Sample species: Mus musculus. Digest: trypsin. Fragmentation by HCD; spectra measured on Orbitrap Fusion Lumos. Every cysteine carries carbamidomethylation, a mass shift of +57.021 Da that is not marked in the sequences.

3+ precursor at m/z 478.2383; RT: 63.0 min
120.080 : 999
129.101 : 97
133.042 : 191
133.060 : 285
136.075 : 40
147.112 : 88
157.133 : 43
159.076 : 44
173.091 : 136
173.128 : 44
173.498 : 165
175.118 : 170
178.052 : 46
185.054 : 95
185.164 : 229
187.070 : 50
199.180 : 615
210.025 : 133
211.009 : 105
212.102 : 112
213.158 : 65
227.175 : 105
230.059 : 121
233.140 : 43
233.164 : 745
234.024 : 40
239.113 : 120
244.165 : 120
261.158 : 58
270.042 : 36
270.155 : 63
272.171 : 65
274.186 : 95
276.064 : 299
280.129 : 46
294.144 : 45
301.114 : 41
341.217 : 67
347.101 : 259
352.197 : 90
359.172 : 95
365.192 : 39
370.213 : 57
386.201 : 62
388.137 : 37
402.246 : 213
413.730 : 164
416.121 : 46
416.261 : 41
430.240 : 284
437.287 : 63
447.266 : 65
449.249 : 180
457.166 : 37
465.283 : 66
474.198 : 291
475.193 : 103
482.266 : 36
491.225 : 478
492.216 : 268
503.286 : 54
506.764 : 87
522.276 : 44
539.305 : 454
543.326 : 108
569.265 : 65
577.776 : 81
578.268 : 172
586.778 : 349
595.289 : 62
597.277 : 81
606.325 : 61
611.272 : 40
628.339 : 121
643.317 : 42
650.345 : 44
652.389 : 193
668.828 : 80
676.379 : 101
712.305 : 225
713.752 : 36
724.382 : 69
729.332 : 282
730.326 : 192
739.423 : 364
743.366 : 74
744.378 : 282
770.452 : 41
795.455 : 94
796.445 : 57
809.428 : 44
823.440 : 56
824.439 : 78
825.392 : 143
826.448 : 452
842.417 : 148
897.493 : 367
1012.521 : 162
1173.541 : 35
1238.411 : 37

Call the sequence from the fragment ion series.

The precursor, m/z 478.2383 with charge state 3+, has neutral mass 1431.693 Da.

y ions, from the C-terminus, starting at water plus a proton (19.018):
y1 175.118: +156.100 = R
y2 274.186: +99.068 = V
y3 402.246: +128.060 = Q
y4 539.305: +137.059 = H
y5 652.389: +113.084 = L/I
y6 739.423: +87.034 = S
y7 826.448: +87.025 = S
y8 897.493: +71.045 = A
y9 1012.521: +115.028 = D
Final y -> MH+: 420.18 = an unread stretch

These steps get as far as [420.18 Da]DASSLHQVR, leaving the gaps open. L is written for L/I.

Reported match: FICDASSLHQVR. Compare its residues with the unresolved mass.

420.18 Da is FIC[Carbamidomethyl], whose residues add up to 420.183.
The whole peptide comes to 1431.693 Da, against 1431.693 measured.

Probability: 99%
Identified fragments: 175.118 y1, 274.186 y2, 402.246 y3, 539.305 y4, 270.155 y4^2+, 652.389 y5, 739.423 y6, 370.213 y6^2+, 826.448 y7, 413.730 y7^2+, 897.493 y8, 449.249 y8^2+, 1012.521 y9, 506.764 y9^2+, 586.778 y10^2+, 643.317 y11^2+, 261.158 b2, 522.276 y4-NH3, 809.428 y7-NH3, 577.776 y10-H2O^2+, 578.268 y10-NH3^2+, 233.164 a2, 347.101 int(CDA), 365.192 int(HQV), 120.080 Imm-F, 133.042 Imm-C(cam)